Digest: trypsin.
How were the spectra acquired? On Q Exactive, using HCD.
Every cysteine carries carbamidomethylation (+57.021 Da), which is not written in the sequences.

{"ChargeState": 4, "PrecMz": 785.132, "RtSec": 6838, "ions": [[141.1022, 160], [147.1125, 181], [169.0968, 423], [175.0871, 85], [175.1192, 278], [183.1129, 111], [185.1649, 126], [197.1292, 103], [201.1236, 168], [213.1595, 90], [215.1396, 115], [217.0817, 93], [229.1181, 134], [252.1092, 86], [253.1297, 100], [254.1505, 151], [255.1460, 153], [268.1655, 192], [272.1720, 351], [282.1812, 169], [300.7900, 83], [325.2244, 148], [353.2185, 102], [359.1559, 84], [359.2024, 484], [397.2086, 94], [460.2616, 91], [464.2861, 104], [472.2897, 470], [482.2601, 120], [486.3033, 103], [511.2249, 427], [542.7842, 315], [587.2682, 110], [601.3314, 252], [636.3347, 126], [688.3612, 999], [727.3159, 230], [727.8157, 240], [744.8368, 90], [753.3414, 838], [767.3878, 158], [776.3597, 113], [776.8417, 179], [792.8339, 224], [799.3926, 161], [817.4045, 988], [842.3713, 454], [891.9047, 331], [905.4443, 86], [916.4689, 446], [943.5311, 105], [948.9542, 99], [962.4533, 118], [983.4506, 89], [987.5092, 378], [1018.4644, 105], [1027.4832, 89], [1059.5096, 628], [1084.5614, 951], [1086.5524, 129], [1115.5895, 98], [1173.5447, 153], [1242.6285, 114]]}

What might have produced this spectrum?
#1 IKHPTYCYEM(+15.99)NMVVLSAPAVESELSPR - 95%

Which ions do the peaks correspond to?
int. AP-CO (141.1022); int. AP (169.0968); y(1) (175.1192); int. LS-H2O (183.1129); int. VL-CO (185.1649); int. LS (201.1236); int. VL (213.1595); int. ES (217.0817); int. VE (229.1181); y(2)-NH3 (255.1460); int. PAV (268.1655); y(2) (272.1720); y(3) (359.2024); int. PAVE (397.2086); y(4) (472.2897); y(10)++ (542.7842); y(5) (601.3314); y(6) (688.3612); b(11)++ (727.3159); b(11)++ isotope (727.8157); b(12)++ (792.8339); y(7)-H2O (799.3926); y(7) (817.4045); b(13)++ (842.3713); b(14)++ (891.9047); y(8) (916.4689); b(16)-NH3++ (983.4506); y(9) (987.5092); b(17)-H2O++ (1018.4644); b(17)++ (1027.4832); y(10) (1084.5614); y(12) (1242.6285)

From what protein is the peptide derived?
Murinoglobulin-1 (Mug1, Q03626), residues 683 to 709.

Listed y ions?
y1, y2, y3, y4, y5, y6, y7, y8, y9, y10 and y12.

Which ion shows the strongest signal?
m/z 688.3612 is y(6): the last 6 residues (SELSPR), charge 1+.

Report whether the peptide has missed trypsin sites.
Total missed: 1 (after K2).